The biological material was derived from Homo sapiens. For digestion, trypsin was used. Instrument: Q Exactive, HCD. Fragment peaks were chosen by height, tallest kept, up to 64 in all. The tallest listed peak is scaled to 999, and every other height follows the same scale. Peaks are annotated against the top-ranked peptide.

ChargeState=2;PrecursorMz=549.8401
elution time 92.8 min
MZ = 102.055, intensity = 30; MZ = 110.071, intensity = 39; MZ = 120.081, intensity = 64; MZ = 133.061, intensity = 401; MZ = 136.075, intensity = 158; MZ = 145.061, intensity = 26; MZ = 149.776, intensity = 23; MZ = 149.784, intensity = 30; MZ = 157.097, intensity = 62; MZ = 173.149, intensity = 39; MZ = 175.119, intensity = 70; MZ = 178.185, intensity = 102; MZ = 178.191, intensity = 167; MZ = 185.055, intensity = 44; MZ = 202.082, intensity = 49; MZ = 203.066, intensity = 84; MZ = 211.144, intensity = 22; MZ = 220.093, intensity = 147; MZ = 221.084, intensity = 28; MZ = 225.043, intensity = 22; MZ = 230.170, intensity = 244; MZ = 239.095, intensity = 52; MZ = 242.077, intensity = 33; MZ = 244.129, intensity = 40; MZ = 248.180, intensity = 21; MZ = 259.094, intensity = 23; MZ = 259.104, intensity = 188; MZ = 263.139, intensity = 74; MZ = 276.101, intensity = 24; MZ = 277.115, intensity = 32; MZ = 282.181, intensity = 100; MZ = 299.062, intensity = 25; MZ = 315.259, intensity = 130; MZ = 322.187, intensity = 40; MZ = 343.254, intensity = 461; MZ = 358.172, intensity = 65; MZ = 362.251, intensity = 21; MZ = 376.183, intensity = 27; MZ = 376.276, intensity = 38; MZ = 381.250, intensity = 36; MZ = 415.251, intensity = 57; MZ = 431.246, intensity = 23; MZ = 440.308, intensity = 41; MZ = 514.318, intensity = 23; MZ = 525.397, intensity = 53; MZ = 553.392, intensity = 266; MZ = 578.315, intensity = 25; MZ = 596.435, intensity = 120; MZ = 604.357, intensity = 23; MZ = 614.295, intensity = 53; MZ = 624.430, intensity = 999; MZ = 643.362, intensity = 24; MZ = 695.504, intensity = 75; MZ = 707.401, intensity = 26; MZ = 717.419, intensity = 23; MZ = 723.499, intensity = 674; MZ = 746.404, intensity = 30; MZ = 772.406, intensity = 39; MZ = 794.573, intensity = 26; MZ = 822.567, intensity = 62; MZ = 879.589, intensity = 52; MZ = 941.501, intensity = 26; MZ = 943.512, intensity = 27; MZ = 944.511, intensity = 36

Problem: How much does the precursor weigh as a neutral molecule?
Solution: The value is 1097.666 Da, the product of (m/z − 1.00728) and 2.

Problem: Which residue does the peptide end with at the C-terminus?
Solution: Residue: asparagine (N).

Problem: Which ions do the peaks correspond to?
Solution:
  133.061 y1
  145.061 GS internal
  157.097 VG internal
  202.082 y2-H2O
  203.066 y2-NH3
  211.144 PL internal
  220.093 y2
  230.170 intact tag
  244.129 VGS internal
  259.104 y3-H2O
  277.115 y3
  282.181 PLA internal
  315.259 a1
  343.254 b1
  358.172 y4-H2O
  376.183 y4
  381.250 PLAV internal
  440.308 b2
  525.397 a3
  553.392 b3
  596.435 a4
  624.430 b4
  695.504 a5
  723.499 b5
  794.573 a6
  822.567 b6
  879.589 b7

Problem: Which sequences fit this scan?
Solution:
* (tmt)-LPLAVVGSN [99%]

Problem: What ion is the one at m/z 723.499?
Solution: Assignment for m/z 723.499: b5, i.e. the first 5 residues (LPLAV), charge 1+.

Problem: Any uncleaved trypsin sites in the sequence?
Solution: Missed cleavages: none.

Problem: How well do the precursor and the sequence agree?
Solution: The mass error is +0.8 ppm, as the calculated m/z is 549.8397.

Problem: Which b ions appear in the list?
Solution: b1, b2, b3, b4, b5, b6 and b7.